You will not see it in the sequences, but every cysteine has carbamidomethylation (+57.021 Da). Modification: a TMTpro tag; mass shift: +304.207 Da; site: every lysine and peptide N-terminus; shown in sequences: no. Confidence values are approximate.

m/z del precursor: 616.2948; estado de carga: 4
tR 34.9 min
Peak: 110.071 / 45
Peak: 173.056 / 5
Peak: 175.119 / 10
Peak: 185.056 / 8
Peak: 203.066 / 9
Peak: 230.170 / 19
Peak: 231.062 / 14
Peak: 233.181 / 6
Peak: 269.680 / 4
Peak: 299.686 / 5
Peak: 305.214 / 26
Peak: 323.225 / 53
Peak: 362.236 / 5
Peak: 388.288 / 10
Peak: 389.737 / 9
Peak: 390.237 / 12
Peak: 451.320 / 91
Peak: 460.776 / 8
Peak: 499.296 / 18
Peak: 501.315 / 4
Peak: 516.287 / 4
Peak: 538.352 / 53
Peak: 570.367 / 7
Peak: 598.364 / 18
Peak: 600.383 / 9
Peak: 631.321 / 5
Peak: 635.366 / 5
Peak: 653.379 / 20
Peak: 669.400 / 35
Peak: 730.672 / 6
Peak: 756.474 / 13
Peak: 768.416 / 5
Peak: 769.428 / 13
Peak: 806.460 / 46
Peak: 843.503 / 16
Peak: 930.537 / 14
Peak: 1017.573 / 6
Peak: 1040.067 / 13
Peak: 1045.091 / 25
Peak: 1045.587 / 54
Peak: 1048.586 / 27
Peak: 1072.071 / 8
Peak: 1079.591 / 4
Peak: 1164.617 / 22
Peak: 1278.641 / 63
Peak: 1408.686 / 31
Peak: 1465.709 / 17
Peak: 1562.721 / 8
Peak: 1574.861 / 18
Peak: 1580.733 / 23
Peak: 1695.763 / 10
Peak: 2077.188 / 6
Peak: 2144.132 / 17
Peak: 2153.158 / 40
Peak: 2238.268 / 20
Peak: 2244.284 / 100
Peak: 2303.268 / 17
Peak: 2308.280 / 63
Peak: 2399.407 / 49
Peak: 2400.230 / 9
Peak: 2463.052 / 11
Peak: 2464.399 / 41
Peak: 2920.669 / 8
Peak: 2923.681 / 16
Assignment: GHVAHLEDDEGDDDDSK (0.99)
Modifications: only the fixed ones; Chemical formula: C89[13C]14H158N24[15N]4O41; Precursor error: +0.4 ppm; Intensity explained: 34%; Bonds covered: 10 of 16; Species: Rattus norvegicus; Measured neutral mass: 2461.150 Da; Order not shown by the fragments: L6-E7, E10-D14
Peak annotations: 451.320 -> y1, 538.352 -> y2, 269.680 -> y2++, 653.379 -> y3, 362.236 -> b1, 499.296 -> b2, 598.364 -> b3, 299.686 -> b3++, 669.400 -> b4, 806.460 -> b5, 1048.586 -> b7, 1278.641 -> b9, 635.366 -> y3-H2O, 570.367 -> a3, 110.071 -> H immonium, 305.214 -> tag ion

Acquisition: The origin of the sample is Rattus norvegicus. Experimental condition: material: hippocampus; time: young adult (8 weeks old at start); tmt mix: ethanol gavage and water gavage rats; fraction: 5. Cleavage enzyme: trypsin. The spectra were recorded on Q Exactive HF.